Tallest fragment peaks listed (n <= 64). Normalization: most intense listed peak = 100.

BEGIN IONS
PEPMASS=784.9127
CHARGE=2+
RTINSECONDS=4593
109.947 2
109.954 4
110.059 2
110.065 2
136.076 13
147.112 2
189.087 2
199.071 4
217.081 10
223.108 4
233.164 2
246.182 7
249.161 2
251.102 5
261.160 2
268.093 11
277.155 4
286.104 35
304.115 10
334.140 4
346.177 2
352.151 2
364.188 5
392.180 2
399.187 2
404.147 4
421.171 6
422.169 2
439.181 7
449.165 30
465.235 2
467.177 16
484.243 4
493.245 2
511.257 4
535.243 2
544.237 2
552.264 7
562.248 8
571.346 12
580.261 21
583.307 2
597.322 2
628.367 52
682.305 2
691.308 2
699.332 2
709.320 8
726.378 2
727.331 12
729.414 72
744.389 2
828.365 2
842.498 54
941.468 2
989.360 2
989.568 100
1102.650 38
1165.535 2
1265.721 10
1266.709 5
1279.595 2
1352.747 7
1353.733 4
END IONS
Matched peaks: 147.112 is y1, 246.182 is y2, 571.346 is y5, 628.367 is y6, 729.414 is y7, 842.498 is y8, 989.568 is y9, 1102.650 is y10, 1265.721 is y11, 1352.747 is y12, 217.081 is b2, 304.115 is b3, 467.177 is b4, 580.261 is b5, 727.331 is b6, 941.468 is b8, 199.071 is b2-H2O, 286.104 is b3-H2O, 449.165 is b4-H2O, 562.248 is b5-H2O, 709.320 is b6-H2O, 189.087 is a2, 439.181 is a4, 552.264 is a5, 699.332 is a6, 223.108 is SY-CO internal, 233.164 is LF-CO internal, 249.161 is YL-CO internal, 251.102 is SY internal, 261.160 is LF internal, 277.155 is YL internal, 334.140 is TSY-H2O internal, 346.177 is SYL-H2O internal, 352.151 is TSY internal, 364.188 is SYL internal, 465.235 is TSYL internal, 511.257 is SYLF internal, 136.076 is immonium Y
Best candidate: DTSYLFITGPEVVK (prob. 0.99)
Modified residues: none
Theoretical neutral mass: 1567.8134 Da
Matched intensity: 89%
Bonds covered: 10 of 13
Taxon: Rattus norvegicus
Neutral mass: 1567.811 Da
Order not fixed by the main ion series: D1-T2, P10-V12

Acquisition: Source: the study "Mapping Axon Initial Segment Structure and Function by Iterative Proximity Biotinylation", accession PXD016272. Species of origin: Rattus norvegicus. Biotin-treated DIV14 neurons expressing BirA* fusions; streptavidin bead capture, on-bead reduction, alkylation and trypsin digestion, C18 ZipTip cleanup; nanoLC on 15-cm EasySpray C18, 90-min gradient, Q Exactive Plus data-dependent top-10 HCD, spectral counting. Sample conditions: strain: Sprague-Dawley; material: primary hippocampal neurons; extract: streptavidin pull-down of biotinylated proteins. The digestion used trypsin. Fragmentation used: HCD.